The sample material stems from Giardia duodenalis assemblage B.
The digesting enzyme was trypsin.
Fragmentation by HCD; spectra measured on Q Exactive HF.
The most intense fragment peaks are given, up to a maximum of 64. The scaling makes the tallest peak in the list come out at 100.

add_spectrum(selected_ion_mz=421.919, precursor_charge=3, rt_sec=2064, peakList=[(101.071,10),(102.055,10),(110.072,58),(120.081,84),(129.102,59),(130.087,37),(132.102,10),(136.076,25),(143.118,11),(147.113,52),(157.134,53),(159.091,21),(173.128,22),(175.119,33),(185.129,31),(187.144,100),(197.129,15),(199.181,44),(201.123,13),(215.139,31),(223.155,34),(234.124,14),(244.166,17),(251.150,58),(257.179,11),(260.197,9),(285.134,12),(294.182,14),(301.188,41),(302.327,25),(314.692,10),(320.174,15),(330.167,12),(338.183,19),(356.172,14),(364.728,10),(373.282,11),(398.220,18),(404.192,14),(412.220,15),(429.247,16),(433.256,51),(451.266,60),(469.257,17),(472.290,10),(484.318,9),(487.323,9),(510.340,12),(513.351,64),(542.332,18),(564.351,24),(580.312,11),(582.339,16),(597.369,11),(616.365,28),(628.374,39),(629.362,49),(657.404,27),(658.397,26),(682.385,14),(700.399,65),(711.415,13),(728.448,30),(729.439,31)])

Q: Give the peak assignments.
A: y1 = 147.113 | y2 = 244.166 | y3 = 301.188 | y4 = 429.247 | y5 = 542.332 | y6 = 629.362 | y7 = 700.399 | b2 = 251.150 | b3 = 338.183 | b4 = 451.266 | b5 = 564.351 | y1-H2O = 129.102 | y1-NH3 = 130.087 | y4-NH3 = 412.220 | y7-H2O = 682.385 | b3-H2O = 320.174 | b4-H2O = 433.256 | a2 = 223.155 | imm Q = 101.071 | imm H = 110.072

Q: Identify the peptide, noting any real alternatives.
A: HISIIASLQGPK
Chance of being right: 99%
Looks chimeric with: LAFHLLK, charge 2, m/z 421.27; its peaks: b2 = 185.129 | y2 = 260.197 | y3 = 373.282 | b4 = 469.257 | y4 = 510.340 | b5 = 582.339 | y6 = 728.448